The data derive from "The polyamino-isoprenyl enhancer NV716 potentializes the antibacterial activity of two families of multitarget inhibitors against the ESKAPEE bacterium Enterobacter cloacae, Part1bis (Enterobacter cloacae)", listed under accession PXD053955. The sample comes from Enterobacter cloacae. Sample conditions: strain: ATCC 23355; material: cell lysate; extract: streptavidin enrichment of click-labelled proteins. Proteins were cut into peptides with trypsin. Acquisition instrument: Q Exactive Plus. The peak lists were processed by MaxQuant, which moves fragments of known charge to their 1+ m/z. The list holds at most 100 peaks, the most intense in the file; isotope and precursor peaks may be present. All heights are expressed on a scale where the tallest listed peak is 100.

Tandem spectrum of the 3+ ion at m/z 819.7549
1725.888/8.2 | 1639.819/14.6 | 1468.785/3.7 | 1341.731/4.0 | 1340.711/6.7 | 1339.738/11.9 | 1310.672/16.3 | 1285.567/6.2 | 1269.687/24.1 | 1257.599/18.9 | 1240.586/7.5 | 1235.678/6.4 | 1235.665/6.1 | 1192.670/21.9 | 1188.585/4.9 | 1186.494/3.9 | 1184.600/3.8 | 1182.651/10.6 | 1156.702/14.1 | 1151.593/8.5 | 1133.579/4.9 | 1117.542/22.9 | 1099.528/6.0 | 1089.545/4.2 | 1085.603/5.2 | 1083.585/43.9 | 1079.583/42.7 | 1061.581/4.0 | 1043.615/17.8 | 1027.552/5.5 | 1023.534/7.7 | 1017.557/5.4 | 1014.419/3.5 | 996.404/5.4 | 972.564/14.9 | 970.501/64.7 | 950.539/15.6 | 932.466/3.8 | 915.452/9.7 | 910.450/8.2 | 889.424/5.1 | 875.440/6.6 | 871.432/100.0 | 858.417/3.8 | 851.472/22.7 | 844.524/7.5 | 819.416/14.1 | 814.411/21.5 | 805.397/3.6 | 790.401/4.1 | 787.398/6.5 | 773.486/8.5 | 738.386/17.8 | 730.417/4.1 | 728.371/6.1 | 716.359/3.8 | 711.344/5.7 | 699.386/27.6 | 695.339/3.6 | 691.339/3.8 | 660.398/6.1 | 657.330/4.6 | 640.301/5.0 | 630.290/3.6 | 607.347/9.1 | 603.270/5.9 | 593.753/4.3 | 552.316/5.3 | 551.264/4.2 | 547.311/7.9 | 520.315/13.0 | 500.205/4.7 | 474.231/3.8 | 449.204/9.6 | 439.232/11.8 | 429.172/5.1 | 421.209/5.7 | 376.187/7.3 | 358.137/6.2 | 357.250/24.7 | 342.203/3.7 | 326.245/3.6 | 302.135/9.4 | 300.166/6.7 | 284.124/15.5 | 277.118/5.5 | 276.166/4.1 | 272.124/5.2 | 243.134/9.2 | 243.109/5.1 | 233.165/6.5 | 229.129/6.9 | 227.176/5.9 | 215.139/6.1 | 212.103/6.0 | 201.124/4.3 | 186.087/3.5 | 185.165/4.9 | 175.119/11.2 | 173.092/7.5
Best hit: GK[Carbamyl]ATANAAFGNAASVLVGDFIYTR, probability 0.80 or [Carbamyl]-GKATANAAFGNAASVLVGDFIYTR, probability 0.05
Measured neutral mass: 2456.243 Da
Assignments, assuming the first:
* 173.092 = int AT
* 175.119 = y1
* 186.087 = int AN
* 212.103 = b2-NH3
* 229.129 = b2
* 243.109 = int GNA
* 272.124 = int VGD
* 276.166 = y2
* 300.166 = b3
* 376.187 = int DFI
* 439.232 = y3
* 552.316 = y4
* 640.301 = b7-NH3
* 657.330 = b7
* 699.386 = y5
* 711.344 = b8-NH3
* 728.371 = b8
* 814.411 = y6
* 858.417 = b9-NH3
* 871.432 = y7
* 875.440 = b9
* 932.466 = b10
* 970.501 = y8
* 1083.585 = y9
* 1089.545 = a12
* 1099.528 = b12-H2O
* 1117.542 = b12
* 1182.651 = y10
* 1188.585 = b13
* 1257.599 = b14-H2O
* 1269.687 = y11
* 1340.711 = y12